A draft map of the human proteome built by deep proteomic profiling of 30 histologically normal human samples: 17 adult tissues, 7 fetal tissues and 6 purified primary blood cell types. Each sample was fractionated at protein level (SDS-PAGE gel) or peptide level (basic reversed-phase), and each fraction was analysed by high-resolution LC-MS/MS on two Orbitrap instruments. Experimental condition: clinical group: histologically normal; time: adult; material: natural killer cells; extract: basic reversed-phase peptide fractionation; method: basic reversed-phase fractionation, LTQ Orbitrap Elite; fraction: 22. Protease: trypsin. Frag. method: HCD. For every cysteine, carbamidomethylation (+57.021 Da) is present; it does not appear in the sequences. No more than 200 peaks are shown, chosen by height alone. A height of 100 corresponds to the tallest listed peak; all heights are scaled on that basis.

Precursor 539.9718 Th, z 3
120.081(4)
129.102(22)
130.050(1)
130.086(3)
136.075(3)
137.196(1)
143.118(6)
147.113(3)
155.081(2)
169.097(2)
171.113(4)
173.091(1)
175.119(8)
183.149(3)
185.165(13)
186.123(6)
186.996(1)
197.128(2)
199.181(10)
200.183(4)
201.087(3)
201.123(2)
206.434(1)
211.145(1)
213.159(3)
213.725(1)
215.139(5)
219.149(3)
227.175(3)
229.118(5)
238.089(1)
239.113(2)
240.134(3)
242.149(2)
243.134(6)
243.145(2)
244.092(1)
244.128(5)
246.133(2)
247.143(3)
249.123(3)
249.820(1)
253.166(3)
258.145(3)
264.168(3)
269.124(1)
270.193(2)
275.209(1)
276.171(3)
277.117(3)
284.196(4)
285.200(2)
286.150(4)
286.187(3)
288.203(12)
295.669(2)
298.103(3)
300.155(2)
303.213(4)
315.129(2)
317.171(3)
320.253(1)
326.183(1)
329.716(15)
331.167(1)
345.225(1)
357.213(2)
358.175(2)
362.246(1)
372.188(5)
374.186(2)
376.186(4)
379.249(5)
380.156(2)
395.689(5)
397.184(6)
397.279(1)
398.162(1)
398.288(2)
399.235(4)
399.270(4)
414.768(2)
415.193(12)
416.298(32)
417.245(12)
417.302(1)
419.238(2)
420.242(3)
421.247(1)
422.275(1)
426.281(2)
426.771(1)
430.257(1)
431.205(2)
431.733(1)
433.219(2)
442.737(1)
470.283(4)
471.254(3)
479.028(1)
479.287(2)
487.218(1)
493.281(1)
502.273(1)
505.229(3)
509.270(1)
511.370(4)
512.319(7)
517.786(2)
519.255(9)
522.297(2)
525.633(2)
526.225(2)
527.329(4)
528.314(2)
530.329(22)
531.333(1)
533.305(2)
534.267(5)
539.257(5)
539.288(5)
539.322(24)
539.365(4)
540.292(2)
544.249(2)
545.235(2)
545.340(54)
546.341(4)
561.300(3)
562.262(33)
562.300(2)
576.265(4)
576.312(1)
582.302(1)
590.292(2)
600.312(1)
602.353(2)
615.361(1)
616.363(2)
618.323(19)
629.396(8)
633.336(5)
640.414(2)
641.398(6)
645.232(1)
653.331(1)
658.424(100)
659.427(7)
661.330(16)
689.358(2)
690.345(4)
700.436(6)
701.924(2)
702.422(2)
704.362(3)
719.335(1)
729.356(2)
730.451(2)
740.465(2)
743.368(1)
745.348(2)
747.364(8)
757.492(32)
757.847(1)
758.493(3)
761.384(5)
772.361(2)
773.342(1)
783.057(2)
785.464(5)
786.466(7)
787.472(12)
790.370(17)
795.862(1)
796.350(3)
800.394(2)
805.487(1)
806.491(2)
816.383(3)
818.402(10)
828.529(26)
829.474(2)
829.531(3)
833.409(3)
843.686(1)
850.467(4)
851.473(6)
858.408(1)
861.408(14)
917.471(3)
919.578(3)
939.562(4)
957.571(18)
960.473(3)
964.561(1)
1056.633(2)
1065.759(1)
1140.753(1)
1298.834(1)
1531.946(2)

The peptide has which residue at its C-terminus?
Lysine, symbol K.

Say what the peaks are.
147.113 [y1], 303.213 [y2], 416.298 [y3], 545.340 [y4], 658.424 [y5], 329.716 [y5++], 757.492 [y6], 379.249 [y6++], 828.529 [y7], 414.768 [y7++], 957.571 [y8], 479.287 [y8++], 1056.633 [y9], 602.353 [y10++], 286.150 [b3], 415.193 [b4], 562.262 [b5], 661.330 [b6], 331.167 [b6++], 790.370 [b7], 395.689 [b7++], 861.408 [b8], 431.205 [b8++], 960.473 [b9], 129.102 [y1-H2O], 130.086 [y1-NH3], 286.187 [y2-NH3], 398.288 [y3-H2O], 399.270 [y3-NH3], 527.329 [y4-H2O], 528.314 [y4-NH3], 264.168 [y4-H2O++], 640.414 [y5-H2O], 641.398 [y5-NH3], 740.465 [y6-NH3], 939.562 [y8-H2O], 470.283 [y8-H2O++], 269.124 [b3-NH3], 397.184 [b4-H2O], 398.162 [b4-NH3], 544.249 [b5-H2O], 545.235 [b5-NH3], 772.361 [b7-H2O], 773.342 [b7-NH3], 534.267 [a5], 633.336 [a6], 833.409 [a8], 143.118 [internal-AV-CO], 171.113 [internal-AV], 173.091 [internal-EA-CO], 185.165 [internal-VL-CO], 186.123 [internal-GK], 201.087 [internal-EA], 201.123 [internal-VE-CO], 213.159 [internal-VL], 215.139 [internal-LE-CO], 219.149 [internal-FV-CO], 229.118 [internal-VE], 240.134 [internal-KE-H2O], 243.134 [internal-LE], 247.143 [internal-FV], 249.123 [internal-EF-CO], 258.145 [internal-KE], 270.193 [internal-LR], 277.117 [internal-EF], 284.196 [internal-AVL], 300.155 [internal-VEA], 358.175 [internal-EFV-H2O], 376.186 [internal-EFV], 399.235 [internal-ELR], 505.229 [internal-EFVE], 512.319 [internal-LELR], 120.081 [imm F], 417.302 [y3 M+1], 546.341 [y4 M+1], 659.427 [y5 M+1], 758.493 [y6 M+1], 829.531 [y7 M+1]

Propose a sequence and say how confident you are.
[Carbamyl]-GGKEFVEAVLELRK, probability 0.99